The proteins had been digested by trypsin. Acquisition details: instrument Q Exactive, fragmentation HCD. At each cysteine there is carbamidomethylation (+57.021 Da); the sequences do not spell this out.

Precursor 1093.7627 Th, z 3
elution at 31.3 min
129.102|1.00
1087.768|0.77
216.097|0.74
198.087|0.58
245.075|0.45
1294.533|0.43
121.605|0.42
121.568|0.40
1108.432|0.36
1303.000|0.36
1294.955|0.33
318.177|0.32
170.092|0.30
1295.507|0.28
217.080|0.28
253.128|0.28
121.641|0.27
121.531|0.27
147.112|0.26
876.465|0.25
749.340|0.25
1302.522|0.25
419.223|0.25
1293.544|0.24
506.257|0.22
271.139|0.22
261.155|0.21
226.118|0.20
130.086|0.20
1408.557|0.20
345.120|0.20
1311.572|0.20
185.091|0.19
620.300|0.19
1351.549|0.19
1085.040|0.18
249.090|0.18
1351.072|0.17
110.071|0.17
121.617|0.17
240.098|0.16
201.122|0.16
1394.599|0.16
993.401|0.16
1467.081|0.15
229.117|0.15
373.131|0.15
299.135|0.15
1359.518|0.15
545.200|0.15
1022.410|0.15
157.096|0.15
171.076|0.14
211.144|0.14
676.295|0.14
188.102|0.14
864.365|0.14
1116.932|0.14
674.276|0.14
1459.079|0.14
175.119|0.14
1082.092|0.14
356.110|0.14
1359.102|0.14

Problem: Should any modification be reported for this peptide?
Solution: Yes, oxidation on M15.

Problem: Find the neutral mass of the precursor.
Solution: The calculation (m/z − 1.00728) × 3 returns 3278.266 Da.

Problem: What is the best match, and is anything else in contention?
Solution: GGTMTDLDEQEDESM[Oxidation]ETTGKDEDENSTGNK (good, 90%); GGTM[Oxidation]TDLDEQEDESMETTGKDEDENSTGNK (speculative, 5%)
These differ only in where the modification sits.

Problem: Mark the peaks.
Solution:
129.102	y1-H2O
1087.768	parent-H2O+++
216.097	b3
198.087	b3-H2O
1108.432	y10
318.177	y3
147.112	y1
749.340	y7
419.223	y4
1293.544	y12
506.257	y5
261.155	y2
130.086	y1-NH3
620.300	y6
1394.599	y13
993.401	y9
1467.081	y26++
545.200	b6-H2O
676.295	b7
188.102	a3
864.365	y8

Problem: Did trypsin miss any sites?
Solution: The count is 1, after K20.

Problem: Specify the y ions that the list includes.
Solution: y1, y2, y3, y4, y5, y6, y7, y8, y9, y10, y12, y13 and y26.